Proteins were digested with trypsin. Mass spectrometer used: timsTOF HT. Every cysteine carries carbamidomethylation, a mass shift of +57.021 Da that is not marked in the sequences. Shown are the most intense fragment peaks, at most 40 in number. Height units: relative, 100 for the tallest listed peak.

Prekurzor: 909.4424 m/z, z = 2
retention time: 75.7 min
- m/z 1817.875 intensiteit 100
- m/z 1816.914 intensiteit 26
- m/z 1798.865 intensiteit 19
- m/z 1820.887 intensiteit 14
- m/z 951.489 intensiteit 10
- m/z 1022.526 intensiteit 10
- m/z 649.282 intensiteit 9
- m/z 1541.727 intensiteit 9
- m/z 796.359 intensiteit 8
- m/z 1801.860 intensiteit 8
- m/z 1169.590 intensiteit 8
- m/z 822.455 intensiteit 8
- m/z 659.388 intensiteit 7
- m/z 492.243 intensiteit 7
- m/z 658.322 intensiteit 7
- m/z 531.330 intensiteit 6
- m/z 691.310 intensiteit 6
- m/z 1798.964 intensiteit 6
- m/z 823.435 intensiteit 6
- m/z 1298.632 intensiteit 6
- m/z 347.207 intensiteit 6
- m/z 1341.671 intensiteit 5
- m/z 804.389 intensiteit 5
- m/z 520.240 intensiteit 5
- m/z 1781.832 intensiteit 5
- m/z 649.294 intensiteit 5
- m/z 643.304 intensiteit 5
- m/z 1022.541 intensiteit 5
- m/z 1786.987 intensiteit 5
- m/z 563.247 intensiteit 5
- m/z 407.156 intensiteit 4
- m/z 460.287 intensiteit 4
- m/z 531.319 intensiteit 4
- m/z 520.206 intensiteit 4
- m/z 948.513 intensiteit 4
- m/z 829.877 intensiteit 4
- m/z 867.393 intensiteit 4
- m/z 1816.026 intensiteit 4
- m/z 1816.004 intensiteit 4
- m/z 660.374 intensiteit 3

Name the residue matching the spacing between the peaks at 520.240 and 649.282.
It works out to 129.042, which fits glutamate (E) (residue mass 129.043).

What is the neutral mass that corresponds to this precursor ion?
Evaluating 2 × (m/z − 1.00728) gives 1816.870 Da.

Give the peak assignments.
y_3+: 347.207
y_4+: 460.287
y_5+: 531.330
y_6+: 659.388
y_7+: 822.455
y_8+: 951.489
y_9+: 1022.526
y_10+: 1169.590
y_11+: 1298.632
y_14+: 1541.727
b_5+: 520.240
b_6+: 649.282
b_7+: 796.359
b_8+: 867.393
a_5+: 492.243
precursor+: 1817.875

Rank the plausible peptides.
{"YLDGAEFAEYQALATR": "99%"}

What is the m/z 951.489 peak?
At m/z 951.489: y_8+, corresponding to the last 8 residues (EYQALATR), charge 1+.